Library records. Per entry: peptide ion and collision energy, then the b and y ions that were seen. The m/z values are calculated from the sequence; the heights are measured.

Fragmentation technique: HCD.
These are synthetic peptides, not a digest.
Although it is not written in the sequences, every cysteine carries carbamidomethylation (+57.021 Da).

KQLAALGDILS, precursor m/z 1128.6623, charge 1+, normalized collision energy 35
{219.1339, 36} "y2"
{257.1608, 246} "b2"
{370.2449, 476} "b3"
{441.2820, 605} "b4"
{504.2664, 8} "y5"
{512.3191, 957} "b5"
{617.3505, 23} "y6"
{625.4032, 819} "b6"
{682.4246, 196} "b7"
{688.3876, 29} "y7"
{759.4247, 22} "y8"
{797.4516, 999} "b8"
{872.5088, 18} "y9"
{910.5356, 544} "b9"
{1023.6197, 255} "b10"

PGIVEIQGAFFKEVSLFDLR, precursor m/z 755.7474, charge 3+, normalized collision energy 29
{155.0815, 684} "b2"
{175.1190, 530} "y1"
{268.1656, 768} "b3"
{288.2030, 999} "y2"
{367.2340, 287} "b4"
{496.2766, 451} "b5"
{550.2984, 213} "y4"
{609.3607, 174} "b6"
{663.3824, 190} "y5"
{708.8797, 349} "b13++"
{736.4008, 177} "y12++"
{737.4192, 273} "b7"
{750.4145, 798} "y6"
{758.4139, 210} "b14++"
{764.9116, 224} "y13++"
{794.4407, 105} "b8"
{828.9409, 336} "y14++"
{849.4828, 287} "y7"
{865.4778, 205} "b9"
{885.4828, 567} "y15++"
{950.0042, 841} "y16++"
{978.5255, 778} "y8"
{989.5197, 371} "b18++"
{999.5384, 827} "y17++"
{1012.5462, 211} "b10"
{1056.0804, 180} "y18++"
{1084.5912, 429} "y19++"

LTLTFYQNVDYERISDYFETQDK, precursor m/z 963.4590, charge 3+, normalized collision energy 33
{147.1128, 221} "y1"
{215.1390, 999} "b2"
{262.1397, 364} "y2"
{429.2708, 199} "b4"
{491.2460, 424} "y4"
{620.2886, 263} "y5"
{767.3570, 151} "y6"
{847.3889, 183} "y13++"
{904.9023, 217} "y14++"
{930.4203, 260} "y7"
{1011.4580, 283} "y16++"
{1075.4873, 265} "y17++"
{1157.0189, 648} "y18++"
{1230.5531, 375} "y19++"
{1281.0770, 325} "y20++"

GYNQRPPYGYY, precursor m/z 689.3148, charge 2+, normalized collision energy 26
{182.0812, 499} "y1"
{221.0921, 300} "b2"
{335.1350, 69} "b3"
{345.1445, 284} "y2"
{358.6774, 20} "b6++"
{402.1660, 75} "y3"
{407.2037, 44} "b7++"
{463.1936, 39} "b4"
{488.7354, 96} "b8++"
{517.2462, 213} "b9++"
{522.2509, 9} "y8++"
{565.2293, 11} "y4"
{579.2723, 123} "y9++"
{598.7778, 539} "b10++"
{619.2947, 817} "b5"
{660.8040, 16} "y10++"
{662.2820, 47} "y5"
{716.3475, 48} "b6"
{759.3348, 999} "y6"
{813.4002, 96} "b7"
{915.4359, 400} "y7"
{976.4636, 451} "b8"
{1033.4850, 585} "b9"
{1043.4945, 256} "y8"
{1157.5375, 332} "y9"
{1196.5483, 290} "b10"

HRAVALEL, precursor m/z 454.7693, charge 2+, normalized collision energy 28
{132.1019, 530} "y1"
{232.6400, 38} "b4++"
{261.1445, 84} "y2"
{268.1586, 277} "b5++"
{294.1673, 35} "b2"
{324.7007, 485} "b6++"
{365.2044, 19} "b3"
{389.2219, 999} "b7++"
{464.2728, 174} "b4"
{535.3099, 694} "b5"
{648.3940, 993} "b6"
{771.4723, 65} "y7"
{777.4366, 720} "b7"

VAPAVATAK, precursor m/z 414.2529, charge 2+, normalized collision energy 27
{147.1128, 45} "y1"
{171.1128, 109} "b2"
{218.1499, 9} "y2"
{268.1656, 15} "b3"
{329.2001, 999} "y7++"
{364.7187, 32} "y8++"
{390.2347, 38} "y4"
{489.3031, 90} "y5"
{560.3402, 99} "y6"
{657.3930, 278} "y7"
{728.4301, 25} "y8"

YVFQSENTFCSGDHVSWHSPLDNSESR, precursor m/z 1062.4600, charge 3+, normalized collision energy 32
{175.1190, 117} "y1"
{262.1510, 263} "y2"
{263.1390, 888} "b2"
{391.1936, 63} "y3"
{410.2074, 122} "b3"
{571.2653, 64} "y10++"
{592.2686, 692} "y5"
{707.2955, 128} "y6"
{707.8209, 88} "y12++"
{825.8846, 332} "y14++"
{917.4323, 999} "y8"
{955.4248, 335} "y17++"
{1004.4644, 811} "y9"
{1035.4402, 475} "y18++"
{1091.4578, 76} "b18++"
{1108.9744, 608} "y19++"
{1141.5232, 484} "y10"
{1159.4982, 330} "y20++"
{1216.5197, 385} "y21++"
{1281.0409, 448} "y22++"
{1324.5570, 907} "y23++"
{1327.6025, 225} "y11"
{1388.5863, 122} "y24++"
{1414.6345, 472} "y12"
{1462.1205, 400} "y25++"
{1462.6145, 589} "b25++"

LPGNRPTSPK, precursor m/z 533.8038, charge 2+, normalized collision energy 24
{211.1441, 49} "b2"
{244.1656, 167} "y2"
{412.2247, 19} "b8++"
{428.7354, 75} "y8++"
{477.2618, 999} "y9++"
{529.2980, 64} "y5"
{538.3096, 48} "b5"
{823.4421, 190} "b8"
{856.4636, 132} "y8"
{953.5163, 86} "y9"

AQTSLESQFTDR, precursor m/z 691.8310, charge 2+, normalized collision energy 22
{175.1190, 75} "y1"
{200.1030, 999} "b2"
{290.1459, 109} "y2"
{301.1506, 369} "b3"
{388.1827, 102} "b4"
{391.1936, 188} "y3"
{498.2433, 25} "y8++"
{501.2667, 193} "b5"
{538.2620, 257} "y4"
{541.7593, 11} "y9++"
{592.2831, 328} "y10++"
{630.3093, 184} "b6"
{656.3124, 97} "y11++"
{666.3206, 165} "y5"
{717.3414, 46} "b7"
{753.3526, 575} "y6"
{845.4000, 59} "b8"
{882.3952, 661} "y7"
{992.4683, 41} "b9"
{995.4792, 239} "y8"
{1082.5112, 406} "y9"
{1093.5160, 22} "b10"
{1183.5590, 846} "y10"
{1208.5430, 17} "b11"

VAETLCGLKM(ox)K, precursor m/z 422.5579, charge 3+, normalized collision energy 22
{147.1128, 19} "y1"
{171.1128, 214} "b2"
{294.1482, 15} "y2"
{300.1554, 16} "b3"
{376.6933, 13} "y6++"
{422.2432, 580} "y3"
{433.2354, 44} "y7++"
{483.7592, 163} "y8++"
{548.2805, 859} "y9++"
{583.7990, 999} "y10++"
{592.3487, 30} "y5"
{674.3178, 7} "b6"
{752.3793, 31} "y6"
{865.4634, 14} "y7"
{966.5111, 12} "y8"